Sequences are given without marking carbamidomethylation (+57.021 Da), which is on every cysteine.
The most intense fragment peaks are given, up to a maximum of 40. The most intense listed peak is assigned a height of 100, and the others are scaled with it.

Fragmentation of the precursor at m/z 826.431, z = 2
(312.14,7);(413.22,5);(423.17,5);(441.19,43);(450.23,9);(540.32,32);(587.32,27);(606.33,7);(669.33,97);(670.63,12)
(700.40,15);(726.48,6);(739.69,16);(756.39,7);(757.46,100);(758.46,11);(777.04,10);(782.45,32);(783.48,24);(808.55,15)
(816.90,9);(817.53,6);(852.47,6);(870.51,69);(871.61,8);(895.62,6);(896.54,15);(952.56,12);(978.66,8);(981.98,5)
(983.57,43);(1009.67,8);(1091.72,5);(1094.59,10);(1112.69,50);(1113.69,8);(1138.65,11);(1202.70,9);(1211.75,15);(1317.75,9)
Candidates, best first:
* (+26.02)-VGEEVEIIGLHDTSK [probable]
Theoretical neutral mass: 1650.8465 Da
Explained intensity: 82%
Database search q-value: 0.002
Protein's organism: Staphylococcus aureus
Observed mass: 1650.847 Da
Order taken from the database: V1-E3, T13-K15
Peak assignments:
(312.14,7) (b3);(413.22,5) (a4);(423.17,5) (b4-H2O);(441.19,43) (b4);(450.23,9) (y4);(540.32,32) (b5);(587.32,27) (y5);(606.33,7) (y11++);(669.33,97) (b6);(670.63,12) (?)
(700.40,15) (y6);(726.48,6) (y13-H2O++);(739.69,16) (?);(756.39,7) (?);(757.46,100) (y7);(758.46,11) (y7 isotope);(777.04,10) (?);(782.45,32) (b7);(783.48,24) (?);(808.55,15) (?)
(816.90,9) (?);(817.53,6) (prec-H2O++);(852.47,6) (y8-H2O);(870.51,69) (y8);(871.61,8) (y8 isotope);(895.62,6) (b8);(896.54,15) (?);(952.56,12) (b9);(978.66,8) (?);(981.98,5) (?)
(983.57,43) (y9);(1009.67,8) (?);(1091.72,5) (?);(1094.59,10) (y10-H2O);(1112.69,50) (y10);(1113.69,8) (y10 isotope);(1138.65,11) (?);(1202.70,9) (b11);(1211.75,15) (y11);(1317.75,9) (b12)

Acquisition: The biological material was derived from Staphylococcus aureus subsp. aureus str. Newman. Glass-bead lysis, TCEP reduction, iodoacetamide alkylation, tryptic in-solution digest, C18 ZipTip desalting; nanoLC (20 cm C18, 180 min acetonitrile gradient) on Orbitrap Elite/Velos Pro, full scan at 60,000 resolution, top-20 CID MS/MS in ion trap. The sample: strain: Newman; material: cells; medium: chemically defined medium without methionine; treatment: methionine addition after methionine deprivation; dose: 10 mM methionine. Proteins were proteolysed with trypsin. Fragments were measured at unit resolution, so match them within 0.5 m/z.